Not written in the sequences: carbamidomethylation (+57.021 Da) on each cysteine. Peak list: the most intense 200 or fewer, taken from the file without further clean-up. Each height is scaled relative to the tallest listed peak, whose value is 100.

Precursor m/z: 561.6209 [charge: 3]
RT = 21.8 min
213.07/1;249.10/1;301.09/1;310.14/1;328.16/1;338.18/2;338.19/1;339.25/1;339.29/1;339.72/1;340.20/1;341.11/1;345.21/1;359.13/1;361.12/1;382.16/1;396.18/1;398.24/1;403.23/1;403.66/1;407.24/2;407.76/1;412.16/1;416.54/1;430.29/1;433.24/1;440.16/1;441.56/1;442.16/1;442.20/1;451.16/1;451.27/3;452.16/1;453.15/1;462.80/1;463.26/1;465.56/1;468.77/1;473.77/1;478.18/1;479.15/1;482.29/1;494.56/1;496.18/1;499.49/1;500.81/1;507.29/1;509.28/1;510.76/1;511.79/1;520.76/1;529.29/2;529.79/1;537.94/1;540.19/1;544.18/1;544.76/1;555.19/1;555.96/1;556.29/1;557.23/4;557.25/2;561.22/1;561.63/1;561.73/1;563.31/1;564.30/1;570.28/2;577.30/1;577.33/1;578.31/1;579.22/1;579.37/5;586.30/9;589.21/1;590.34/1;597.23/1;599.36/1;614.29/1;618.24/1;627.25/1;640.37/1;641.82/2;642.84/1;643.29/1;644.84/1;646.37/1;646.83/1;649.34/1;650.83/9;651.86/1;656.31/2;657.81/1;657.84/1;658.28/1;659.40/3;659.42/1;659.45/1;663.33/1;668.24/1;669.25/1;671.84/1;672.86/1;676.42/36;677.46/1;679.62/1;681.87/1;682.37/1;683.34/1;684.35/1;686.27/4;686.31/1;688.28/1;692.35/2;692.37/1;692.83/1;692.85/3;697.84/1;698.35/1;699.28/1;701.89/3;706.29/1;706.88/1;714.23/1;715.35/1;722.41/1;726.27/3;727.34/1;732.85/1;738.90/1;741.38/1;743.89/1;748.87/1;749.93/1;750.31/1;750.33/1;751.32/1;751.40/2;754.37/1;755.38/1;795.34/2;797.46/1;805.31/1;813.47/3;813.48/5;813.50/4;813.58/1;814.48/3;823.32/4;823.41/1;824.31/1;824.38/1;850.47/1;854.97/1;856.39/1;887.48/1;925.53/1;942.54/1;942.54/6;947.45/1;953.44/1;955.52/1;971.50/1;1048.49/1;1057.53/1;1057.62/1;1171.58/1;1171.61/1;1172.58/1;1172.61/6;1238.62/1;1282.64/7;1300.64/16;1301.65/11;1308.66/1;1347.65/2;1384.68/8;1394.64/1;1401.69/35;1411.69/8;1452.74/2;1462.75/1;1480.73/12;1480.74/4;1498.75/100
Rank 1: ALPTENDEHPKIYR (firm, 99%)
Modifications: none | Elemental formula: C74H115N21O24 | Calculated monoisotopic mass: 1681.8424 Da | Mass error: -0.9 ppm | Matched intensity: 66% | Neutral mass: 1681.841 Da
Ions assigned: 338.18 y2, 341.11 int(END-H2O), 359.13 int(END), 407.24 y6++, 442.20 int(PTEN), 451.27 y3, 555.96 precursor-NH3+++, 556.29 precursor-NH3+++ iso1, 557.23 int(PTEND), 561.63 precursor+++, 577.30 y9-H2O++, 579.37 y4, 586.30 y9++, 641.82 y10-H2O++, 650.83 y10++, 659.40 y5-NH3, 676.42 y5, 686.27 int(PTENDE), 692.35 y11-H2O++, 692.83 y11-NH3++, 692.85 y11-H2O++ iso1, 813.48 y6, 814.48 y6 iso1, 1282.64 y10-H2O, 1300.64 y10, 1301.65 y10 iso1, 1384.68 y11-NH3, 1401.69 y11, 1480.73 y12-H2O, 1498.75 y12

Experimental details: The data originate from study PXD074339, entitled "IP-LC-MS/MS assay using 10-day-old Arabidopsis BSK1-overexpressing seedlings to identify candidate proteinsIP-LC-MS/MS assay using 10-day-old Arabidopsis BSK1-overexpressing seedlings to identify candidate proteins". The material is from Arabidopsis thaliana. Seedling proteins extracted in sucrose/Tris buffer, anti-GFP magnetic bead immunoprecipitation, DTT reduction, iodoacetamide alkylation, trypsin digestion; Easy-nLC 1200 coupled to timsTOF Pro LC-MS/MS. Proteins were proteolysed with trypsin. Setup: timsTOF Pro, CID.